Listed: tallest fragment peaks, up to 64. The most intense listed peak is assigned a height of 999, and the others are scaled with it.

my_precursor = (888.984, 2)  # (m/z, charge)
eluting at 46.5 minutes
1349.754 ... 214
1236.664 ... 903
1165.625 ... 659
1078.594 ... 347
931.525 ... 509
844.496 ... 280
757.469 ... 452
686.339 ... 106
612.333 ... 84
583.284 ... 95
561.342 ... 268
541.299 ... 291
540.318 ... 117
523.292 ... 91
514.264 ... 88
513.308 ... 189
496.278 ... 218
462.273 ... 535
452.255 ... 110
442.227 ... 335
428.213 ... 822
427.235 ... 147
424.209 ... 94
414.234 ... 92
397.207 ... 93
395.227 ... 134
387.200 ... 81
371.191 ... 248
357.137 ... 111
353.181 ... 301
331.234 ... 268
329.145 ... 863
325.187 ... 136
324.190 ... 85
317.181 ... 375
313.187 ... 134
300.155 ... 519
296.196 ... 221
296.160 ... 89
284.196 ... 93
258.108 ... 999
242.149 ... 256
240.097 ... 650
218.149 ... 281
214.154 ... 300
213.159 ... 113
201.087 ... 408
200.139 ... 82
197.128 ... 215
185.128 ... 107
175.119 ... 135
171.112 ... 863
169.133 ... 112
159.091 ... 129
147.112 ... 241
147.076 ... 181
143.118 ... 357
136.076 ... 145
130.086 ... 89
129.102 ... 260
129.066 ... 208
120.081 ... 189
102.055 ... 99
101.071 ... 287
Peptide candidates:
#1 VAEQIASFSSPVVMLAK	99%
Modifications: none
Formula: C80H133N19O24S
Intensity explained: 83%
Cleavages seen: 14 of 16
Protein: Enoyl-CoA hydratase (PCOR1329_LOCUS27885, A0ABN9SC49)
Location: 121-137
Precursor neutral mass: 1775.953 Da
Identified fragments: Q immonium 101.071, E immonium 102.055, F immonium 120.081, y1-18 129.102, y1-17 130.086, a2 143.118, y1 147.112, int. PV-28 169.133, b2 171.112, int. IA 185.128, int. PV 197.128, y2-18 200.139, int. AE 201.087, int. QI-28 214.154, y2 218.149, int. EQ-18 240.097, int. QI 242.149, int. EQ 258.108, int. PVV 296.196, b3 300.155, int. QIA 313.187, int. AEQ 329.145, y3 331.234, int. EQI-18 353.181, int. EQI 371.191, y8-17^2 414.234, int. PVVM 427.235, b4 428.213, int. AEQI 442.227, y4 462.273, b5-18 523.292, int. PVVML 540.318, b5 541.299, y5 561.342, b6 612.333, y7 757.469, y8 844.496, y9 931.525, y10 1078.594, y11 1165.625, y12 1236.664, y13 1349.754

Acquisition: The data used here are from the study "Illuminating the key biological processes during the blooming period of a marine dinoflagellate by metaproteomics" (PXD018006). The specimen is from Prorocentrum donghaiense. Sample conditions: material: cells (field phytoplankton); setting: coastal sea, dinoflagellate bloom area; extract: tryptic peptides, high-pH reversed-phase fraction. Peptides were produced with trypsin as the protease. The peptide ions were fragmented by HCD; the mass spectrometer was Q Exactive HF.